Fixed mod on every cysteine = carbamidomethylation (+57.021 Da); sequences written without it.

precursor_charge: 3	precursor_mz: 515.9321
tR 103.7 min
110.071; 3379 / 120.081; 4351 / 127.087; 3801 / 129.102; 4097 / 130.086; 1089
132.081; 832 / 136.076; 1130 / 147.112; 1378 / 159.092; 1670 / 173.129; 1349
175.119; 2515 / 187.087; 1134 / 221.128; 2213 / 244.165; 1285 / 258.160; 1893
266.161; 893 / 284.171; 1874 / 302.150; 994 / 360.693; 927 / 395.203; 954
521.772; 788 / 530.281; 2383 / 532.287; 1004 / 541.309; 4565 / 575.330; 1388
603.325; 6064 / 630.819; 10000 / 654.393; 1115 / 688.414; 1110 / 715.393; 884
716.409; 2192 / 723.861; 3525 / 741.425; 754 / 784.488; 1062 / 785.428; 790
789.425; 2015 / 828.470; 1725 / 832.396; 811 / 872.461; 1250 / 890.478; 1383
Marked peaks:
136.076: Y immonium
159.092: W immonium
175.119: y1
258.160: a2
360.693: y5++
521.772: y8-NH3++
530.281: y8++
630.819: y10++
723.861: y11++
832.396: y6-NH3
ID: VWSNPLEYRPER, very likely
Chemical formula: C70H104N20O20; Calculated mass: 1544.7736 Da; Mass error: +0.6 ppm; Matched intensity: 31%; Precursor neutral mass: 1544.774 Da; Order not shown by the fragments: S3-N4, P5-E7, Y8-E11

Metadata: Protein cleavage by trypsin. For these measurements the instrument was Q Exactive.